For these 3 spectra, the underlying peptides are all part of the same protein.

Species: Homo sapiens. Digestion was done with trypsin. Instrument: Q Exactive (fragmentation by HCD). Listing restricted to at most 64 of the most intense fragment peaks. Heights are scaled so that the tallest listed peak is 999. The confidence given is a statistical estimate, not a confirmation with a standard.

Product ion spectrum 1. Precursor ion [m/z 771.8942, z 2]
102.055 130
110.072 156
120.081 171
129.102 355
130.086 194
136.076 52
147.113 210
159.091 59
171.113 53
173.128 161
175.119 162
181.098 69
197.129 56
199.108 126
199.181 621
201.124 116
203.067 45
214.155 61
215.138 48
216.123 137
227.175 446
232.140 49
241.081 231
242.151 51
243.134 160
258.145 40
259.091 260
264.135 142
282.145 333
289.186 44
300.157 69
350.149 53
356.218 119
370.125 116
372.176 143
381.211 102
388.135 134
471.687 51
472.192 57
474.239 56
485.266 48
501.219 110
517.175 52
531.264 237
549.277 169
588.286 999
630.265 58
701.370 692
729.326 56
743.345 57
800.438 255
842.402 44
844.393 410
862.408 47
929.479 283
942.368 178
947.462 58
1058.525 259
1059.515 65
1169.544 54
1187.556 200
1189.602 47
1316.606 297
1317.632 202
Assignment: ILEEEEVLGGGGQGR
Match probability: 0.99
Peak annotations: {"y7": 588.29, "y8": 701.37, "a2": 199.18, "b2": 227.18, "y13": 1316.61, "y10": 929.48, "internal-EE": 259.09, "y11": 1058.53, "y9": 800.44, "y6": 531.26, "internal-EE-18": 241.08, "y12": 1187.56, "y1": 175.12, "internal-LE": 243.13, "internal-LEE": 372.18, "internal-EEE": 388.14, "imm. E": 102.06, "b3": 356.22, "internal-EEE-18": 370.13, "internal-LEEE": 501.22, "b6": 743.35, "y5": 474.24, "y12-18": 1169.54, "internal-LG": 171.11, "internal-EEEE": 517.18, "y2": 232.14, "internal-LE-28": 215.14}

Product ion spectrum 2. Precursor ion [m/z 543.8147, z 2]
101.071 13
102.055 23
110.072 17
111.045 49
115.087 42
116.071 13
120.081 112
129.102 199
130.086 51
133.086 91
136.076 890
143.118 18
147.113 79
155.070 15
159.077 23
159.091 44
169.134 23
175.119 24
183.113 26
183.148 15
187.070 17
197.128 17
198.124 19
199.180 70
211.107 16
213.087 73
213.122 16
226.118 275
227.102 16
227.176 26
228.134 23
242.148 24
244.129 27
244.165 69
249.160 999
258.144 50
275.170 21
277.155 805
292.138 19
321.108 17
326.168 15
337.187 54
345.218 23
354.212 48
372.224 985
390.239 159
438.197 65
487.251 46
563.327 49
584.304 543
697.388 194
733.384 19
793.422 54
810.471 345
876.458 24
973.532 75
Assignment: IYLLPDPQK
Match probability: 0.99
Peak annotations: {"a2": 249.16, "y3": 372.22, "imm. Y": 136.08, "b2": 277.16, "y5": 584.30, "y7": 810.47, "internal-PQ": 226.12, "y1-18": 129.10, "y6": 697.39, "b3": 390.24, "y1": 147.11, "y8": 973.53, "internal-PD": 213.09, "internal-LL-28": 199.18, "internal-PDPQ": 438.20, "y1-17": 130.09, "y2-17": 258.14, "y3-18": 354.21, "y4": 487.25, "y4^2+": 244.13, "internal-LL": 227.18, "y2": 275.17, "internal-PQ-28": 198.12, "internal-LPD": 326.17, "imm. Q": 101.07}

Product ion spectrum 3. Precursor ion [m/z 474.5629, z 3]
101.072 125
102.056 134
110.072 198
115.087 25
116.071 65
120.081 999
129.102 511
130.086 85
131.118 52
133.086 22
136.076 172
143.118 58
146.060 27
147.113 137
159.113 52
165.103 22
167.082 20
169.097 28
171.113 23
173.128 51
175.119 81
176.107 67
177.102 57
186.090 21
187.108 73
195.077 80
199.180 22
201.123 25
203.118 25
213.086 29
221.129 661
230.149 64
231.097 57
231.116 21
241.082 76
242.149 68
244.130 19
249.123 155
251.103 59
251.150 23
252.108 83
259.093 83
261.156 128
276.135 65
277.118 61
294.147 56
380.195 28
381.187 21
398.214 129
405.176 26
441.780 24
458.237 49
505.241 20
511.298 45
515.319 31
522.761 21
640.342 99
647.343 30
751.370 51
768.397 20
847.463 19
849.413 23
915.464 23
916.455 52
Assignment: TFEEFQELHNK
Match probability: 0.99
Peak annotations: {"imm. F": 120.08, "a2": 221.13, "y1-18": 129.10, "imm. H": 110.07, "b2": 249.12, "y1": 147.11, "imm. E": 102.06, "y3": 398.21, "y2": 261.16, "imm. Q": 101.07, "y5": 640.34, "y1-17": 130.09, "internal-HN": 252.11, "internal-EE": 259.09, "internal-EE-18": 241.08, "internal-FQ": 276.14, "internal-FE": 277.12, "internal-EE-28": 231.10, "y6-17": 751.37, "y7^2+": 458.24, "y4": 511.30, "internal-ELH": 380.20, "internal-EFQ": 405.18, "internal-LH": 251.15, "y7": 915.46, "b2-18": 231.12, "y8^2+": 522.76, "y3-17": 381.19, "y6": 768.40, "y2-17": 244.13}

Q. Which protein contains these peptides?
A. Phosphatidylinositol 4-phosphate 3-kinase C2 domain-containing subunit beta (PIK3C2B, O00750).